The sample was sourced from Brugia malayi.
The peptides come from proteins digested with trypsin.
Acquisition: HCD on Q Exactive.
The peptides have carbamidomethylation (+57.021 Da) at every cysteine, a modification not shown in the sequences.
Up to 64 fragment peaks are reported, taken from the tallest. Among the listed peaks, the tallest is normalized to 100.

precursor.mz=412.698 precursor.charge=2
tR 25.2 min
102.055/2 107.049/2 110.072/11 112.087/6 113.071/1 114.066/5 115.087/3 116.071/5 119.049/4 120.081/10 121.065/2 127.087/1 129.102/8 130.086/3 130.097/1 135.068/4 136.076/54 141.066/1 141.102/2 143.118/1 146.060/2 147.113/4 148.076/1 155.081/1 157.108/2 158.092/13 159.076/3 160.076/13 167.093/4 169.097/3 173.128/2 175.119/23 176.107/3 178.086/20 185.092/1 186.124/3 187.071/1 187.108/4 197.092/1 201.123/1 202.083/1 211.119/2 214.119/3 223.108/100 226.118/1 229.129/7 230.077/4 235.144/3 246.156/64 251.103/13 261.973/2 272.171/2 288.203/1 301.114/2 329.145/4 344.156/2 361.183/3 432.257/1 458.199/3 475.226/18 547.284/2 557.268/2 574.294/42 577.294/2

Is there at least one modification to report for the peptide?
No, none.

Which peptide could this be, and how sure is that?
SYVNDAR
Probability: 99%
Other candidates: none

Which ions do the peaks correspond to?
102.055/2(?) 107.049/2(?) 110.072/11(?) 112.087/6(Imm-R-17) 113.071/1(?) 114.066/5(?) 115.087/3(?) 116.071/5(?) 119.049/4(?) 120.081/10(?) 121.065/2(?) 127.087/1(?) 129.102/8(?) 130.086/3(?) 130.097/1(?) 135.068/4(?) 136.076/54(Imm-Y) 141.066/1(?) 141.102/2(?) 143.118/1(?) 146.060/2(?) 147.113/4(?) 148.076/1(?) 155.081/1(?) 157.108/2(y1-18) 158.092/13(y1-17) 159.076/3(int. DA-28) 160.076/13(?) 167.093/4(?) 169.097/3(?) 173.128/2(?) 175.119/23(y1) 176.107/3(?) 178.086/20(?) 185.092/1(?) 186.124/3(int. VN-28) 187.071/1(int. DA) 187.108/4(?) 197.092/1(?) 201.123/1(?) 202.083/1(int. ND-28) 211.119/2(?) 214.119/3(int. VN) 223.108/100(a2) 226.118/1(?) 229.129/7(y2-17) 230.077/4(int. ND) 235.144/3(?) 246.156/64(y2) 251.103/13(b2) 261.973/2(?) 272.171/2(?) 288.203/1(?) 301.114/2(int. NDA) 329.145/4(int. VND) 344.156/2(y3-17) 361.183/3(y3) 432.257/1(?) 458.199/3(y4-17) 475.226/18(y4) 547.284/2(?) 557.268/2(y5-17) 574.294/42(y5) 577.294/2(?)

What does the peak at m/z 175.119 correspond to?
m/z 175.119 represents y1, namely the last residue (R), charge 1+.

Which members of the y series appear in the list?
y1, y2, y3, y4 and y5.